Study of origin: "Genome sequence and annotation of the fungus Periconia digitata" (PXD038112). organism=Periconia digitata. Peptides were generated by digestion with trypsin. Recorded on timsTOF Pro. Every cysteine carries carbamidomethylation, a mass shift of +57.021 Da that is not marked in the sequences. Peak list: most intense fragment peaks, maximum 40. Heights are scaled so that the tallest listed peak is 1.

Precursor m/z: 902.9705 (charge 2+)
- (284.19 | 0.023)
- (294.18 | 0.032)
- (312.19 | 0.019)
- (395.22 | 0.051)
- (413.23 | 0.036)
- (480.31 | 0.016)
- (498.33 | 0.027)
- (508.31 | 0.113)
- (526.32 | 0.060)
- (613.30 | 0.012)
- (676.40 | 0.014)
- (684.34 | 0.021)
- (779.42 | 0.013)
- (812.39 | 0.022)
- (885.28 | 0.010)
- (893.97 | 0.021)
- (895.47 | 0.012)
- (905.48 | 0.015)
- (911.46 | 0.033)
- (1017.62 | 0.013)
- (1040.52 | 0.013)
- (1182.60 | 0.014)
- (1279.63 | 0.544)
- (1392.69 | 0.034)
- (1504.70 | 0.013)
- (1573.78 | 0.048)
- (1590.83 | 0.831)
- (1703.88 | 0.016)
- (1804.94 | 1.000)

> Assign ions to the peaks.
y5 (613.30) | y6 (684.34) | y7 (812.39) | y8 (911.46) | y9 (1040.52) | y11 (1182.60) | y12 (1279.63) | y13 (1392.69) | y15 (1590.83) | y16 (1703.88) | b3 (312.19) | b4 (413.23) | b5 (526.32) | y15-NH3 (1573.78) | b3-H2O (294.18) | b4-H2O (395.22) | b5-H2O (508.31) | b7-H2O (676.40) | a3 (284.19) | a5 (498.33) | precursor-H2O^2+ (893.97) | precursor (1804.94)

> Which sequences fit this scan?
TLPTIPAAEVQAHNSQK 99%

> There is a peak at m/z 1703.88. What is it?
The peak at m/z 1703.88 belongs to y16, i.e. the last 16 residues (LPTIPAAEVQAHNSQK), charge 1+.

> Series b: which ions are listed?
b3, b4 and b5.

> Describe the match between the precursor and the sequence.
The calculated m/z equals 902.9812; accordingly, the error equals -11.9 ppm.

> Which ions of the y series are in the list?
y5, y6, y7, y8, y9, y11, y12, y13, y15 and y16.